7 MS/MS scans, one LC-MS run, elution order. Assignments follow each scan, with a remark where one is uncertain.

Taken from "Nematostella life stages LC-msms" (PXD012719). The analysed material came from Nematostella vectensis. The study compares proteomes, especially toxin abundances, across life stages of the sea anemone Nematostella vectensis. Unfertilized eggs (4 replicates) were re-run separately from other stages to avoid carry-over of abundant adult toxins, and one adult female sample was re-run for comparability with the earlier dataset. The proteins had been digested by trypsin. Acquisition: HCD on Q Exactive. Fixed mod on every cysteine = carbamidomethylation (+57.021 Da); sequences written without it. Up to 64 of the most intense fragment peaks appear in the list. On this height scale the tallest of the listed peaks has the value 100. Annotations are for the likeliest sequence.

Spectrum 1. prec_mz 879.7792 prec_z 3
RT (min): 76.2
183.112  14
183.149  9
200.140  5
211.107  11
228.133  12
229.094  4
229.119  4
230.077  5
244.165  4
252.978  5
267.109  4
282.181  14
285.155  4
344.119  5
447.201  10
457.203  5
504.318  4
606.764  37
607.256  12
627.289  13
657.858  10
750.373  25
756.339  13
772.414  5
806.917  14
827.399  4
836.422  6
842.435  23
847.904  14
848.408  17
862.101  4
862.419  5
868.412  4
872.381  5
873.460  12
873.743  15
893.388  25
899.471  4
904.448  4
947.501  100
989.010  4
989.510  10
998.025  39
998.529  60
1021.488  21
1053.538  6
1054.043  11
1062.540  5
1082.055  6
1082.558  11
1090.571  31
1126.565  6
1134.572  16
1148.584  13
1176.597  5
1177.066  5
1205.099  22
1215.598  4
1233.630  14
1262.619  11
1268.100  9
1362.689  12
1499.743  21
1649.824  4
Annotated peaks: 200.140 -> a2; 211.107 -> b2-NH3; 228.133 -> b2; 229.094 -> int(NGG); 229.119 -> int(EV); 230.077 -> int(GGD); 267.109 -> int(HE); 282.181 -> int(PIA); 285.155 -> b3; 344.119 -> int(NGGD); 447.201 -> y7++; 457.203 -> b5; 627.289 -> y5; 750.373 -> y12++; 756.339 -> y6; 806.917 -> y13++; 842.435 -> y14++; 893.388 -> y7; 947.501 -> y16++; 989.010 -> y17-H2O++; 989.510 -> y17-NH3++; 998.025 -> y17++; 998.529 -> y17++ 13C; 1021.488 -> y8; 1053.538 -> y18-NH3++; 1054.043 -> y18-NH3++ 13C; 1082.055 -> y19-NH3++; 1082.558 -> y19-NH3++ 13C; 1090.571 -> y19++; 1134.572 -> y9; 1176.597 -> y21++; 1205.099 -> y22++; 1233.630 -> y10; 1362.689 -> y11; 1499.743 -> y12
Top hit: LNGGDGQTPIAIHEVIKHESFSMR isolated at M+1 (confidence 0.99)
Species: Nematostella vectensis
Residues the ladder does not order: L1-N2, G4-D5, G6-Q7, P9-I10, S20-R24

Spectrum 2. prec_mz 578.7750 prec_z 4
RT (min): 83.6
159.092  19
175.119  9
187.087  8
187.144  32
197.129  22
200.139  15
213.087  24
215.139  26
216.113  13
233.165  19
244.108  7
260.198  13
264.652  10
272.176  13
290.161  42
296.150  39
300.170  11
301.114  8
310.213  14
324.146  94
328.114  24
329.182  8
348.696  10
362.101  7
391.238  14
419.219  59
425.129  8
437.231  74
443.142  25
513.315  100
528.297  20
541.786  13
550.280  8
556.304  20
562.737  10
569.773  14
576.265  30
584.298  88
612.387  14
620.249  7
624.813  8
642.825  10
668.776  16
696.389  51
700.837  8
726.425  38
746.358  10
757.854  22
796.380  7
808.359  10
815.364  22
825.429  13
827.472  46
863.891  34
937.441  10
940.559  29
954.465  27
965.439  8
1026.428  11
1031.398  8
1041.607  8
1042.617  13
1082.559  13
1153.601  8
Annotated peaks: 159.092 -> Imm-W; 200.139 -> int(AK); 213.087 -> int(PD); 260.198 -> y2; 264.652 -> y4++; 296.150 -> a2; 300.170 -> y5++; 324.146 -> b2; 328.114 -> int(PDD); 329.182 -> int(AKE); 348.696 -> y6++; 362.101 -> int(DDM); 391.238 -> y3; 419.219 -> b3-H2O; 437.231 -> b3; 443.142 -> int(PDDD); 528.297 -> y4; 541.786 -> y9++; 550.280 -> int(PAHMI); 556.304 -> a4; 576.265 -> y15+++; 584.298 -> b4; 642.825 -> y11++; 696.389 -> y6; 757.854 -> y13++; 796.380 -> b6; 815.364 -> y14++; 825.429 -> y7; 863.891 -> y15++; 954.465 -> y8; 1026.428 -> b8; 1082.559 -> y9; 1153.601 -> y10
Top hit: HWLFPDDDMAKEEPAHMIK isolated at M+2 (confidence 0.99)
Residues the ladder does not order: H1-W2, I18-K19

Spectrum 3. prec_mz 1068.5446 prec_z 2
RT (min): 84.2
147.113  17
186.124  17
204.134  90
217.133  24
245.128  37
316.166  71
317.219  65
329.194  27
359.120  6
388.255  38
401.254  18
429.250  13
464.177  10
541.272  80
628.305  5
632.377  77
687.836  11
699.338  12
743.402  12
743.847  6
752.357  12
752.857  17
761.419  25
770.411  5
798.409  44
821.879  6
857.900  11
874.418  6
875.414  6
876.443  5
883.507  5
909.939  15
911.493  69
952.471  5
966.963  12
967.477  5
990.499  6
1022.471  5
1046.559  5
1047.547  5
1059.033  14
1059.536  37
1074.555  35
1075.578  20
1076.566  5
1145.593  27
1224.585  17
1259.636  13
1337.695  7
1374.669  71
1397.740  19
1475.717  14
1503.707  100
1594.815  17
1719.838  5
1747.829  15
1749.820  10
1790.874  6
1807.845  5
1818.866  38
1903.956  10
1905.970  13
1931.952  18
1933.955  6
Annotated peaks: 147.113 -> y1; 186.124 -> y2-H2O; 204.134 -> y2; 217.133 -> int(PF-CO); 245.128 -> int(PF); 316.166 -> int(PFA); 317.219 -> y3; 329.194 -> b3; 359.120 -> int(NDE); 388.255 -> y4; 429.250 -> int(PFAI); 464.177 -> int(YAND); 541.272 -> b5; 628.305 -> b6; 632.377 -> y6; 687.836 -> b13++; 699.338 -> b7; 743.402 -> y7-H2O; 743.847 -> b14-NH3++; 752.357 -> b14++; 752.857 -> b14++ 13C; 761.419 -> y7; 770.411 -> a8; 798.409 -> b8; 874.418 -> b16++; 876.443 -> y8; 909.939 -> b17++; 911.493 -> b9; 1046.559 -> a10; 1059.033 -> p-H2O++; 1059.536 -> p-NH3++; 1074.555 -> b10; 1145.593 -> b11; 1224.585 -> y11; 1259.636 -> b12; 1374.669 -> b13; 1475.717 -> a14; 1503.707 -> b14; 1594.815 -> y15; 1719.838 -> a16; 1747.829 -> b16; 1790.874 -> a17; 1818.866 -> b17; 1903.956 -> a18; 1931.952 -> b18
Top hit: ATRPDSAVIYANDEPFAIGK isolated at M+1 (confidence 0.99)
Species: Nematostella vectensis
Residues the ladder does not order: A1-R3, P4-D5, P15-F16

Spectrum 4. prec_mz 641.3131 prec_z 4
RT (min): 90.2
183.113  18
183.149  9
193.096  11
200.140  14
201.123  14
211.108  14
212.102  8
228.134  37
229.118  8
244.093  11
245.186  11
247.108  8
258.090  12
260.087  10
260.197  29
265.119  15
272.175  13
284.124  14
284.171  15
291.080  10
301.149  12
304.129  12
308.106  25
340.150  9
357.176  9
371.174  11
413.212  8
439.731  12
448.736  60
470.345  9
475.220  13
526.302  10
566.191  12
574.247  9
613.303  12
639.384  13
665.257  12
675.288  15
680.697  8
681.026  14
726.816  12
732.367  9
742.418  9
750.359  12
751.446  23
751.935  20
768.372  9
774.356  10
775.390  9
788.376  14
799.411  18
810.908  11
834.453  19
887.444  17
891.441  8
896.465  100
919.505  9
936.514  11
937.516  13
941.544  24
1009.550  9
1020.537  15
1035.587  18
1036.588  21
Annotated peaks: 260.087 -> int(GDS); 284.171 -> y2; 301.149 -> int(KGD); 308.106 -> b2; 371.174 -> int(LPC); 413.212 -> y3; 439.731 -> y7-H2O++; 448.736 -> y7++; 526.302 -> y4; 566.191 -> b4; 613.303 -> int(PCLIE); 639.384 -> y5; 665.257 -> b5; 726.816 -> b13++; 750.359 -> int(PCLIEH); 768.372 -> y14-H2O++; 799.411 -> y6; 896.465 -> y7; 1009.550 -> y8
Top hit: FCEEVITKGDSEGVLPCLIEHK isolated at M+2 (confidence 0.90)
Species: Nematostella vectensis
Residues the ladder does not order: F1-C2, I6-G13, H21-K22

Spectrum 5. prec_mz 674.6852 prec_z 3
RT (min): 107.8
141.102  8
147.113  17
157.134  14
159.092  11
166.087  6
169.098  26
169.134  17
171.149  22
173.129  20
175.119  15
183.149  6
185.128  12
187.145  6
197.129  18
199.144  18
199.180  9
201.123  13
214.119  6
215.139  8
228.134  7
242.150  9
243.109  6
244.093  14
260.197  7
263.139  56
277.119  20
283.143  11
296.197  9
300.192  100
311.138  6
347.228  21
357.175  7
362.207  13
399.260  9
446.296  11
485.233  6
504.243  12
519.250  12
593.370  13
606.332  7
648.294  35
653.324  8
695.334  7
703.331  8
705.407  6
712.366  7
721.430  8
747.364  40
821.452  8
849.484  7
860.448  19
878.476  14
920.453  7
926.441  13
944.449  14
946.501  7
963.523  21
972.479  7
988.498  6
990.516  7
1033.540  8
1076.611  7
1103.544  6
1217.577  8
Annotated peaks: 147.113 -> y1; 157.134 -> a2; 185.128 -> b2; 215.139 -> y4-NH3++; 242.150 -> b3; 244.093 -> int(AGD); 260.197 -> y2; 300.192 -> int(VSL); 347.228 -> y3; 357.175 -> b4; 446.296 -> y4; 485.233 -> b5; 593.370 -> y5; 695.334 -> b7-NH3; 712.366 -> b7; 721.430 -> y6; 849.484 -> y7; 926.441 -> b9-H2O; 944.449 -> b9; 946.501 -> y8-NH3; 963.523 -> y8; 1076.611 -> y9
Top hit: LAGDQLNMTINQQFVSLK isolated at M+2 (confidence 0.80); alternatively LAGDQLN(deam)MTINQQFVSLK isolated at M+1 (confidence 0.10)
Species: Nematostella vectensis

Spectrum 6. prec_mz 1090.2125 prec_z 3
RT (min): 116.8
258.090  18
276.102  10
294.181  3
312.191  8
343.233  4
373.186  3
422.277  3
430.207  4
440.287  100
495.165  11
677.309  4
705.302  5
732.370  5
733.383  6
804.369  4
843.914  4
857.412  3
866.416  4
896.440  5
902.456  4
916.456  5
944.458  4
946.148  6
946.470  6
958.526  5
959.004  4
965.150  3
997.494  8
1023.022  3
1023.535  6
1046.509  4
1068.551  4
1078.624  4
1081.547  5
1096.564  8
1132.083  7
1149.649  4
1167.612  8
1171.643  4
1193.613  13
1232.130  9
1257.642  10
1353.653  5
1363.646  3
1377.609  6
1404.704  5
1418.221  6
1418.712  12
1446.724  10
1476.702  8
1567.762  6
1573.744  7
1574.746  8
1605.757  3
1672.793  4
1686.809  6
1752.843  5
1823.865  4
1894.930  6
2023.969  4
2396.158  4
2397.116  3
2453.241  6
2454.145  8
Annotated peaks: 258.090 -> b3-H2O; 276.102 -> b3; 294.181 -> int(PPV); 343.233 -> y3; 373.186 -> int(PFQ); 422.277 -> y4-H2O; 430.207 -> int(GPFQ); 440.287 -> y4; 804.369 -> b8; 958.526 -> y17++; 1023.022 -> y18++; 1096.564 -> y19++; 1132.083 -> y20++; 1167.612 -> y21++; 1171.643 -> y10; 1232.130 -> y22++; 1418.221 -> y25++; 1418.712 -> y25++ 13C; 1446.724 -> y26++; 1574.746 -> b15-H2O
Top hit: GSMVGPFQEAAFELQTSTVDRPVYTDPPVK isolated at M+2 (confidence 0.90)
Species: Nematostella vectensis
Residues the ladder does not order: G1-M3, P6-Q8, L14-D20, R21-D26, P28-K30

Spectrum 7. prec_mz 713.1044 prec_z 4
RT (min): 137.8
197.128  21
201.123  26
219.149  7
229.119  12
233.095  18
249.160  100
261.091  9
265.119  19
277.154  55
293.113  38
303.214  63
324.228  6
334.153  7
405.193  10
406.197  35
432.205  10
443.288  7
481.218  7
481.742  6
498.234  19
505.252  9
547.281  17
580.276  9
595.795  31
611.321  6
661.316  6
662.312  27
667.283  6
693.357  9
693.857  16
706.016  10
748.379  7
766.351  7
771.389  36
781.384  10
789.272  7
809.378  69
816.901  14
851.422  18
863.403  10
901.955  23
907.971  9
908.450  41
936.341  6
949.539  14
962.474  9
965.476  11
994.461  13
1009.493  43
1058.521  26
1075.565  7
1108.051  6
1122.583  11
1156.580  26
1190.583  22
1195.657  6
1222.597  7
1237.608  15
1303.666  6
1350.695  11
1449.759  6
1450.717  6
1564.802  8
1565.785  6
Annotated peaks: 197.128 -> int(PV); 201.123 -> int(TV); 229.119 -> int(DI); 233.095 -> int(EM-CO); 249.160 -> a2; 261.091 -> int(EM); 265.119 -> int(YE-CO); 277.154 -> b2; 293.113 -> int(YE); 303.214 -> y2; 405.193 -> y6++; 406.197 -> b3; 498.234 -> int(PVWD); 505.252 -> y8++; 547.281 -> y4; 611.321 -> int(PVWDI); 662.312 -> y5; 706.016 -> y17+++; 748.379 -> int(PVWDIH); 771.389 -> y19+++; 809.378 -> y6; 851.422 -> y14++; 907.971 -> y15++; 908.450 -> y7; 965.476 -> y16++; 1009.493 -> y8; 1058.521 -> y17++; 1108.051 -> y18++; 1122.583 -> y9; 1156.580 -> y19++; 1237.608 -> y10; 1350.695 -> y11; 1449.759 -> y12
Top hit: IYEMPVWDIHDVLDITVFDEDKR isolated at M+1 (confidence 0.99)
Species: Nematostella vectensis
Residues the ladder does not order: I1-Y2, H10-D11, E20-D21, K22-R23